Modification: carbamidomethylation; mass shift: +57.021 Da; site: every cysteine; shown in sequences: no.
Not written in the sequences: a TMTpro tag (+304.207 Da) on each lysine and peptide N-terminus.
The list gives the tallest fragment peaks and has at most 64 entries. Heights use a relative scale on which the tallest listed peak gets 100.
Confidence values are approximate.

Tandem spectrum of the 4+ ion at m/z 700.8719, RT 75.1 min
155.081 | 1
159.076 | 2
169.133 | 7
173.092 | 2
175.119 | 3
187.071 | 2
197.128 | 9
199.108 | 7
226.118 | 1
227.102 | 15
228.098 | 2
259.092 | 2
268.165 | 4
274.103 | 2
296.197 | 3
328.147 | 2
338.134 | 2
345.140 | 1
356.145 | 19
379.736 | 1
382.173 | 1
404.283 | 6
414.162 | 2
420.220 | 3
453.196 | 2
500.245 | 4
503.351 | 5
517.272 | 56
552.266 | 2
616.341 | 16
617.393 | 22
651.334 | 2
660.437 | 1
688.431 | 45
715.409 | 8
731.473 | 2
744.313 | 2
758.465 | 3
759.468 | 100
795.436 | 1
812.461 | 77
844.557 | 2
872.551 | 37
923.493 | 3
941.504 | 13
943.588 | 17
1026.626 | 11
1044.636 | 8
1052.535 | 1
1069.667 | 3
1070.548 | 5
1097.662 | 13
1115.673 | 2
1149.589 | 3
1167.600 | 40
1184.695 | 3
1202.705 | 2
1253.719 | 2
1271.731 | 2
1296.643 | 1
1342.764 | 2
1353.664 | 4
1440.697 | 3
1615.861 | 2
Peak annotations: y1 (175.119), y4 (420.220), y5 (517.272), y6 (616.341), y7 (715.409), y8 (812.461), y9 (941.504), y10 (1070.548), y11 (1167.600), y12 (1296.643), y13 (1353.664), y14 (1440.697), b1 (404.283), b2 (503.351), b3 (617.393), b4 (688.431), b5 (759.468), b6 (872.551), b7 (943.588), b8 (1044.636), b9 (1115.673), b10 (1202.705), y5-NH3 (500.245), y8-NH3 (795.436), y9-H2O (923.493), y10-H2O (1052.535), y11-H2O (1149.589), b8-H2O (1026.626), b9-H2O (1097.662), b10-H2O (1184.695), b11-H2O (1271.731), b12-H2O (1342.764), b15-H2O (1615.861), a4 (660.437), a5 (731.473), a6 (844.557), internal-AT-H2O (155.081), internal-AS (159.076), internal-PV-CO (169.133), internal-AT (173.092), internal-GE (187.071), internal-PV (197.128), internal-EP-CO (199.108), internal-EP (227.102), internal-EE (259.092), internal-SGE (274.103), internal-PVV (296.197), internal-EPE-H2O (338.134), internal-ASGE (345.140), internal-EPE (356.145), internal-PEEP (453.196), internal-PEEPV (552.266), internal-PEEPVV (651.334)
Interpretation: VVNAAIATASSASGEPEEPVVPSASR 99%
Monoisotopic mass: 2799.4575 Da
Precursor error: +0.4 ppm
Backbone bonds with an ion: 22 of 25
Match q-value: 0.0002
Protein match: Spectrin beta chain, non-erythrocytic 2 (Sptbn2, Q9QWN8)
Taxon: Rattus norvegicus
Neutral mass: 2799.458 Da

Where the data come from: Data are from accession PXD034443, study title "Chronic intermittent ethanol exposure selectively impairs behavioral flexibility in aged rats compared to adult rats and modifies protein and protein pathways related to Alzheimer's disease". The sample derives from Rattus norvegicus. Sample conditions: material: hippocampus; time: aged (70 weeks old at start); tmt mix: ethanol gavage and water gavage rats; fraction: 23. Digestion enzyme: trypsin. Instrument used: Q Exactive HF.